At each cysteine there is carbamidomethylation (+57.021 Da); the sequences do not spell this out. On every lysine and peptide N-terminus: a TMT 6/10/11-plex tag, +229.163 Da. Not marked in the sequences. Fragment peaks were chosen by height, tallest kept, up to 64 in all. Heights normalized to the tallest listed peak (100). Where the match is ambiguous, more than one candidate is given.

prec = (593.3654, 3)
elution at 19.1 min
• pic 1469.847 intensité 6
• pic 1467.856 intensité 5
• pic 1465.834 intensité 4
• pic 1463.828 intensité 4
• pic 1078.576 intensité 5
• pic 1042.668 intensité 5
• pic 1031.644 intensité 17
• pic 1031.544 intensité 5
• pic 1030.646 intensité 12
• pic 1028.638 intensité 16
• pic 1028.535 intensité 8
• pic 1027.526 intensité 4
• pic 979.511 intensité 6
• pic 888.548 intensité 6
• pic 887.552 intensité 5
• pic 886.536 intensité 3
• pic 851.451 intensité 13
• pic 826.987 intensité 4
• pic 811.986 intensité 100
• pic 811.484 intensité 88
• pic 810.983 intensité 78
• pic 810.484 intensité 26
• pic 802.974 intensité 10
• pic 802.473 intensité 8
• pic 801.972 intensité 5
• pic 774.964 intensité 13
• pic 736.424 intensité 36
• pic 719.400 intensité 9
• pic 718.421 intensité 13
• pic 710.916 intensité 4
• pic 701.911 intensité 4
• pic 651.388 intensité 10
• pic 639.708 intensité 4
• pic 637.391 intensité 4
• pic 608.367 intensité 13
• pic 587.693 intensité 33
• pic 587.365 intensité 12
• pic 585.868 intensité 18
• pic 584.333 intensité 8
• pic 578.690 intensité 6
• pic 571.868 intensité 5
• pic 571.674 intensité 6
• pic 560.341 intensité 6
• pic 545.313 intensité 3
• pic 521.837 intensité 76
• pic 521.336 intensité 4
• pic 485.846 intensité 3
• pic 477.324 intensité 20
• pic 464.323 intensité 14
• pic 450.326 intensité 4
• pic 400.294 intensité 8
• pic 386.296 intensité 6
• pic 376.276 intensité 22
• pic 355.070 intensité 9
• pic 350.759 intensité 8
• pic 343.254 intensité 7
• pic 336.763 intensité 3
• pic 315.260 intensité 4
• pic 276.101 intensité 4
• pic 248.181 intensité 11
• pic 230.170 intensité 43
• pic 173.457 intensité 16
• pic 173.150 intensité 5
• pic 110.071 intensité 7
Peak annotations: 376.276 -> y1 +K, 477.324 -> y2 +T, 608.367 -> y3 +M, 736.424 -> y4 +Q, 851.451 -> y5 +D, 979.511 -> y6 +Q, 1078.576 -> y7 +V, 718.421 -> y8 2+ +K, 343.254 -> b1 +L, 350.759 -> b2 2+ +K, 400.294 -> b3 2+ +V, 464.323 -> b4 2+ +Q, 1042.668 -> b5 +D, 521.837 -> b5 2+, 585.868 -> b6 2+ +Q, 651.388 -> b7 2+ +M, 701.911 -> b8 2+ +T, 719.400 -> y4-NH3, 315.260 -> a1, 587.365 -> prec-H2O 3+, 587.693 -> prec-NH3 3+, 230.170 -> whole tag
Proposed peptide: LKVQDQMTK
Probability: 99%
PTMs: only the fixed ones | Elemental formula: C70[13C]12H143N16[15N]3O21S | Calculated monoisotopic mass: 1777.0740 Da | Matched intensity: 41% | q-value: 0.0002 | Protein match: Nucleoporin p54 (NUP54, Q7Z3B4) | Position in protein: 337-345 | Precursor neutral mass: 1777.074 Da

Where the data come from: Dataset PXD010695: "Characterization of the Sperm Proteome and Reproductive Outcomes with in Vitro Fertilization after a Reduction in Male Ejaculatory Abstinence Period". The sample was prepared from Homo sapiens. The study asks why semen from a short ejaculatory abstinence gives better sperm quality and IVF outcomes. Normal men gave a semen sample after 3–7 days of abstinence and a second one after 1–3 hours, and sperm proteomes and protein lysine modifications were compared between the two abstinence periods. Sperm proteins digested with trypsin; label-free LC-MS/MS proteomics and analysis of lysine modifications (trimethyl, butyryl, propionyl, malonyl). Recorded for this sample: material: sperm from semen; clinical group: normal. Enzyme: trypsin. The fragmentation method was HCD, and the measurements were made on Orbitrap Fusion.